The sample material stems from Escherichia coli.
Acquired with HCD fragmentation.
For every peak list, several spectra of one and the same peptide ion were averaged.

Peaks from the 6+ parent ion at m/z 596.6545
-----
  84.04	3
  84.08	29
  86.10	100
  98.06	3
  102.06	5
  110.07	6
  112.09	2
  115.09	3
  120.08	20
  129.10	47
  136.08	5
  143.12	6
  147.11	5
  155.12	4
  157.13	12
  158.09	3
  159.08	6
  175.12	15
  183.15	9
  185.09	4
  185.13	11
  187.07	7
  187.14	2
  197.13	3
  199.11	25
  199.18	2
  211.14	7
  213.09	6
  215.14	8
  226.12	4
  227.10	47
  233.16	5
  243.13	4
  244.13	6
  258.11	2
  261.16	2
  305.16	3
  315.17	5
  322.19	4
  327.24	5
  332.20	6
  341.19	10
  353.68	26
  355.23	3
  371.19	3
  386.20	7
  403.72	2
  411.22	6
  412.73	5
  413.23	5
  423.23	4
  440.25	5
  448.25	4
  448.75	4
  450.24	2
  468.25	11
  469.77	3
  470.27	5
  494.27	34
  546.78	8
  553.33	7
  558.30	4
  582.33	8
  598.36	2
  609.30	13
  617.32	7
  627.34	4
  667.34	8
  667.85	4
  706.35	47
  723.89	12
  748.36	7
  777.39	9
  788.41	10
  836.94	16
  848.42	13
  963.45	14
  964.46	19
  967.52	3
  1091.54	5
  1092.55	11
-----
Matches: {"VDWTQLDHVIDAVVAKIPELAGIKDAAPDATFR": "fairly high"}
Modified residues: none; Calculated monoisotopic mass: 3573.8831 Da; Explained intensity: 47%; Bonds covered: 10 of 32; From protein: NADH-quinone oxidoreductase subunit G (nuoG, P33602); Position in protein: 664-696
Identified fragments:
| m/z | ion |
|---|---|
| 86.10 | L/I immonium |
| 706.35 | y6 |
| 494.27 | y4 |
| 84.08 | K-NH3 immonium |
| 353.68 | y6++ |
| 120.08 | F immonium |
| 175.12 | y1 |
| 963.45 | y9 |
| 609.30 | y5 |
| 848.42 | y8 |
| 468.25 | int. PELAG |
| 777.39 | y7 |
| 386.20 | int. KDAA |
| 411.22 | int. PELA |
| 110.07 | H immonium |
| 315.17 | int. KDA |
| 1091.54 | y10 |
| 102.06 | E immonium |
| 423.23 | y3 |
| 322.19 | y2 |
| 371.19 | int. ELAG |
| 355.23 | int. LAGI |
| 84.04 | E-H2O immonium |
| 158.09 | y1-NH3 |
| 112.09 | R-NH3 immonium |
| 258.11 | int. DAA |